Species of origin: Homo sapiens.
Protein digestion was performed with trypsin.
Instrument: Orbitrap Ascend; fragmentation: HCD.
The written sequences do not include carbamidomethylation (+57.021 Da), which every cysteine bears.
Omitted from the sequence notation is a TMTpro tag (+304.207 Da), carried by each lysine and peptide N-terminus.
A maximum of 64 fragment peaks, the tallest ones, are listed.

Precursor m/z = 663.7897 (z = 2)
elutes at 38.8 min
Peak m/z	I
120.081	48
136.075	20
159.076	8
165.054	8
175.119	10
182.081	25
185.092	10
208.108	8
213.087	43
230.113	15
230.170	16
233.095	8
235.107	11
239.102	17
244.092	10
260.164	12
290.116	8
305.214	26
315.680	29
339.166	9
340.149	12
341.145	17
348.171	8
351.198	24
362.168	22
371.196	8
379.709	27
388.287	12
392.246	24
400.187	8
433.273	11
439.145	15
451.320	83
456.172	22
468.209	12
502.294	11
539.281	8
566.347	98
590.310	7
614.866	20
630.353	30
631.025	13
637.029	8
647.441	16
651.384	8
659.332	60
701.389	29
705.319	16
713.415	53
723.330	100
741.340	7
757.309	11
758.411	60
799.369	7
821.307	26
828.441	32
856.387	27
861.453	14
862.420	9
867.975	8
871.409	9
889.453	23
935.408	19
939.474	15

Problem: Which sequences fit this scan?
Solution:
* GAS[Phospho]QAGMTGY (very high, 99%)

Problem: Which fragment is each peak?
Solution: {"136.075": "Imm-Y", "182.081": "y(1)", "239.102": "y(2)", "305.214": "cleaved tag", "340.149": "y(3)", "433.273": "b(2)", "502.294": "b(3)-H3PO4", "630.353": "b(4)-H3PO4", "701.389": "b(5)-H3PO4", "758.411": "b(6)-H3PO4", "799.369": "b(5)", "856.387": "b(6)", "889.453": "b(7)-H3PO4"}